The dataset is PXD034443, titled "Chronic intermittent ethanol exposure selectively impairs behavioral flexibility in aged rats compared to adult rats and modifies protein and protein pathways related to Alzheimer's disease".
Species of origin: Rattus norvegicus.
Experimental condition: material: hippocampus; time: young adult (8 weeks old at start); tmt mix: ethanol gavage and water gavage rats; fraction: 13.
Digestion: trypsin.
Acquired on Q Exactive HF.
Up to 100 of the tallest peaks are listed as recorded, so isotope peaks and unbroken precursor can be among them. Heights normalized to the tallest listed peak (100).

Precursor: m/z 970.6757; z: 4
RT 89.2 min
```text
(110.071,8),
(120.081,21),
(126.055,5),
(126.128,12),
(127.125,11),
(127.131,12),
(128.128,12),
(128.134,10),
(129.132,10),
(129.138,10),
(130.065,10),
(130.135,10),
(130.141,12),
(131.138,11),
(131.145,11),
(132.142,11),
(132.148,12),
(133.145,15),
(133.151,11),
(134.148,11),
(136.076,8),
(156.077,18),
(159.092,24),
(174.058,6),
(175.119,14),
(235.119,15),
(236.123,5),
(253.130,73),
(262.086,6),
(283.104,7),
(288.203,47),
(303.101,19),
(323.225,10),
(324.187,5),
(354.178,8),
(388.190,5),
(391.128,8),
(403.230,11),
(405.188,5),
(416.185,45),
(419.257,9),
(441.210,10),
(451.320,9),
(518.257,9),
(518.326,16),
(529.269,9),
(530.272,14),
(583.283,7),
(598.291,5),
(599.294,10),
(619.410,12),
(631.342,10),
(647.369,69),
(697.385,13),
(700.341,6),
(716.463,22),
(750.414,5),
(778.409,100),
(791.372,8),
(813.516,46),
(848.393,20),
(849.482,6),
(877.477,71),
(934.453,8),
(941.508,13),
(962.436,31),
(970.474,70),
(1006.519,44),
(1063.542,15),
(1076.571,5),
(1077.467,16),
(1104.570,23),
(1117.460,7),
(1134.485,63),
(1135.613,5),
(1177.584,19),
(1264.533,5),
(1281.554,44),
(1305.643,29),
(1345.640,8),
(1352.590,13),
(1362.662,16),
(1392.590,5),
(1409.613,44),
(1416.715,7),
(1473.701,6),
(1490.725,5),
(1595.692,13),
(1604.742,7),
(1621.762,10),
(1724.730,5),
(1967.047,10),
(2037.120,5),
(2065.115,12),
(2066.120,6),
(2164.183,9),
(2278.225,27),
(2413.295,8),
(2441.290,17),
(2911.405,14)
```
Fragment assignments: b4 at 778.41, b5 at 877.48, b3 at 647.37, y10 at 1134.49, y2 at 288.20, y7-NH3++ at 416.19, b6 at 1006.52, y13 at 1409.61, y11 at 1281.55, y8 at 962.44, b9 at 1305.64, immonium W at 159.09, immonium F at 120.08, y7 at 848.39, b8 at 1177.58, y9 at 1077.47, b10 at 1362.66, b2 at 518.33, b7 at 1063.54, reporter at 133.15, y1 at 175.12, y14 at 1595.69, y12 at 1352.59, reporter at 132.15, reporter at 130.14, reporter at 128.13, reporter at 126.13, reporter at 127.13, y3 at 403.23, reporter at 131.14, reporter at 133.15, reporter at 131.15, reporter at 134.15, reporter at 127.13, reporter at 132.14, reporter at 129.14, reporter at 130.14, reporter at 128.13, reporter at 129.13, b12 at 1621.76, y5 at 631.34, b1 at 419.26, y4 at 518.26, y6 at 791.37, internal NM(+15.99)E at 391.13, b10-NH3 at 1345.64, y10-NH3 at 1117.46, b12-NH3 at 1604.74, b11-NH3 at 1473.70, a5 at 849.48, internal NM(+15.99) at 262.09, y13-NH3 at 1392.59, a4 at 750.41, y11-NH3 at 1264.53, b11 at 1490.73, y15 at 1724.73
Possible sequences:
1. (+304.21)-NVEMVEGNQGQMC(+57.02)INM(+15.99)EWGAFGDNGC(+57.02)LDDIR (fairly confident)
Modified residues: a TMTpro tag on the N-terminus, carbamidomethylation on C13, oxidation on M16 and carbamidomethylation on C26; Elemental formula: C153[13C]7H248N44[15N]2O56S5; Monoisotopic mass: 3878.6751 Da; Precursor mass error: -0.4 ppm; Matched intensity: 64%; Bonds covered: 27 of 30; From protein: Hexokinase-1 (Hk1, P05708); Protein positions: 692-722; Neutral mass: 3878.674 Da; Order not fixed by the main ion series: C13-M16